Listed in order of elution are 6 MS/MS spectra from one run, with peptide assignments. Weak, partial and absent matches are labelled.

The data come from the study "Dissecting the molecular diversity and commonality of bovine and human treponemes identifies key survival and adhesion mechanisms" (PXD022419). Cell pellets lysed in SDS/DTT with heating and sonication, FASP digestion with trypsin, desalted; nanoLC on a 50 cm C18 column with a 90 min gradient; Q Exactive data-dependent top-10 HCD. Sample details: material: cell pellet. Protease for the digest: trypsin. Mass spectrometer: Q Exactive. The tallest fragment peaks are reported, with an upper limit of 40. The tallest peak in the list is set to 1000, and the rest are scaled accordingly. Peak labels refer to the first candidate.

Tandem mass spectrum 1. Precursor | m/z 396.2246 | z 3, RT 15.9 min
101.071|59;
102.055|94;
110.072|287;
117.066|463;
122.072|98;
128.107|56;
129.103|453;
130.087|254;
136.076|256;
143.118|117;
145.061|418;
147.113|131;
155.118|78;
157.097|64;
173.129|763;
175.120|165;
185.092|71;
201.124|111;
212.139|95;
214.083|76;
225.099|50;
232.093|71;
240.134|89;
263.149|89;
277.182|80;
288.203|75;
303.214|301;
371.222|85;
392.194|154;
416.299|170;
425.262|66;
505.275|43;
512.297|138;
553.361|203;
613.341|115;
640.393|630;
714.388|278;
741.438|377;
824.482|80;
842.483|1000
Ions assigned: -
Top hit: no reliable match

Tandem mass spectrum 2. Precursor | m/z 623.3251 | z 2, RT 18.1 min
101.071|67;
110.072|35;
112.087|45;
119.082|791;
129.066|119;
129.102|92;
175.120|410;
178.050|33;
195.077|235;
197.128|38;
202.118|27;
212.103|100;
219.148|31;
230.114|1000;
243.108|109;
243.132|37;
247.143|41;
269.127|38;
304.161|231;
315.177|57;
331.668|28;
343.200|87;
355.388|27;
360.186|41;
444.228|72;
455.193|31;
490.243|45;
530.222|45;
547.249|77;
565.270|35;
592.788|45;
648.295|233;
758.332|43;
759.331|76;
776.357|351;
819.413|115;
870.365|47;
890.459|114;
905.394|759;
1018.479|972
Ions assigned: a2+ = 101.071, imm R-NH3 = 112.087, b2+ = 129.066, y1+ = 175.120, b3+ = 243.108, y4+ = 490.243, y8+ = 819.413, y9+ = 890.459
Top hit: AGNLAGGSKPMSR
Probability: 90%

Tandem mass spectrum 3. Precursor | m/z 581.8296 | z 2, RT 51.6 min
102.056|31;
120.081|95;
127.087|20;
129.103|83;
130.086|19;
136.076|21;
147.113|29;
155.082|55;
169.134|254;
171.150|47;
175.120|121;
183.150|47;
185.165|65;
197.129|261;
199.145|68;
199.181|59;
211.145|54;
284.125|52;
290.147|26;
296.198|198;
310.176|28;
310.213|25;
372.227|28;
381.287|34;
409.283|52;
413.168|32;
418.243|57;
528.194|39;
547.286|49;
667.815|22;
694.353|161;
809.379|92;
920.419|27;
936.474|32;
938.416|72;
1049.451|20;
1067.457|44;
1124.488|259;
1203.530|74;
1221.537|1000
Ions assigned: y1-H2O+ = 129.103, y1-NH3+ = 130.086, imm Y = 136.076, y1+ = 147.113, a2+ = 199.181, y2+ = 310.176, y8+ = 936.474
Top hit: LLNGNLLDYK
Probability: 90%
Looks chimeric with: IPVVIPGEEDFEKDR (3+, m/z 581.64): y1+ = 175.120, b2+ = 211.145, y2+ = 290.147, b3+ = 310.213, b4+ = 409.283, y3+ = 418.243, y4+ = 547.286, y5+ = 694.353, y6+ = 809.379, y7+ = 938.416, y8+ = 1067.457, y9+ = 1124.488, y10+ = 1221.537

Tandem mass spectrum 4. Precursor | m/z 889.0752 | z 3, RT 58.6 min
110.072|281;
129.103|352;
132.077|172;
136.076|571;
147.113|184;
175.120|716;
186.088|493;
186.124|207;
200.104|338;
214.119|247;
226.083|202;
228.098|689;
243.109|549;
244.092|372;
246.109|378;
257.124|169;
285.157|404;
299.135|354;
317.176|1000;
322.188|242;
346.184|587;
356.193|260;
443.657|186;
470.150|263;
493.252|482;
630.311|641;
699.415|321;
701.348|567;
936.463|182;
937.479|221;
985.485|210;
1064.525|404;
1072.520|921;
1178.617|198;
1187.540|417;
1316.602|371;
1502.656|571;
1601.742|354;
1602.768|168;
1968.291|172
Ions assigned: imm H = 110.072, imm Y = 136.076, y1+ = 175.120, int. AN = 186.088, int. NV-CO = 186.124, int. NV = 214.119, int. NE-H2O = 226.083, b3-H2O+ = 228.098, int. NE = 244.092, b3+ = 246.109, int. ANV = 285.157, b4-H2O+ = 299.135, int. LAH = 322.188, y4+ = 346.184, int. GNLA = 356.193, y5+ = 493.252, y6+ = 630.311, y7+ = 701.348, y10+ = 985.485, y11+ = 1072.520, y12+ = 1187.540, y13+ = 1316.602, y14+ = 1502.656, y15+ = 1601.742
Top hit: SGTANEGYANVVWEDSGNLAHFGGGR
Probability: 90%

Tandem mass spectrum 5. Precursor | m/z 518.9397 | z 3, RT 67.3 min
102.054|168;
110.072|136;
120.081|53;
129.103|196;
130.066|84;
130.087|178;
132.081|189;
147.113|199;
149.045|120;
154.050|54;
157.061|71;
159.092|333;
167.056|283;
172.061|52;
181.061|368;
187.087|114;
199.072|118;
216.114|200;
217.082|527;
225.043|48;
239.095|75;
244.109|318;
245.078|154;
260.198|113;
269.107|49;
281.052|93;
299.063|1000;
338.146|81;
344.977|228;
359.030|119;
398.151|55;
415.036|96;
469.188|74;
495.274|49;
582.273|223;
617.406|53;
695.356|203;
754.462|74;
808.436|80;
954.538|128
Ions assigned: imm E = 102.054, imm H = 110.072, y1-H2O+ = 129.103, y1-NH3+ = 130.087, y1+ = 147.113, imm W = 159.092, a2+ = 217.082, b2+ = 245.078, y2+ = 260.198, int. AEH = 338.146, int. EHM = 398.151, int. AEHM = 469.188, int. HMLI = 495.274, y5+ = 617.406, y6+ = 754.462, y8+ = 954.538
Top hit: DEGWLAEHMLILK
Probability: 99%

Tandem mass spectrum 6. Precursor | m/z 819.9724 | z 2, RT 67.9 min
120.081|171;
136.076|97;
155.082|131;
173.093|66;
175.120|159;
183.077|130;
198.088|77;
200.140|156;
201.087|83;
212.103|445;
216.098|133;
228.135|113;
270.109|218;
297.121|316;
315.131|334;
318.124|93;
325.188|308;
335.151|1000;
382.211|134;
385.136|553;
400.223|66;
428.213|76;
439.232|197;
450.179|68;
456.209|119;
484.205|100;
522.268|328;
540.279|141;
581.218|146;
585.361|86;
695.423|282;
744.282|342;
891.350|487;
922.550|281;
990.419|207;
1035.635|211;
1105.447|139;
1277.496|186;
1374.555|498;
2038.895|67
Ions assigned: y5+ = 585.361, y8-NH3+ = 922.550, y9-NH3+ = 1035.635
Top hit: SEIGAELLLQPVLEK
Probability: 60%
Alternatives: M[Oxidation]HITLNSVIIGLRR, probability 5%
Looks chimeric with: EANIPNINTIPGDDVFYMDC[Carbamidomethyl]R (3+, m/z 818.71): y1+ = 175.120, b2+ = 201.087, b3+ = 315.131, y2+ = 335.151, b4+ = 428.213, y3+ = 450.179, y4+ = 581.218, y5+ = 744.282, y6+ = 891.350, y7+ = 990.419, y8+ = 1105.447, y10+ = 1277.496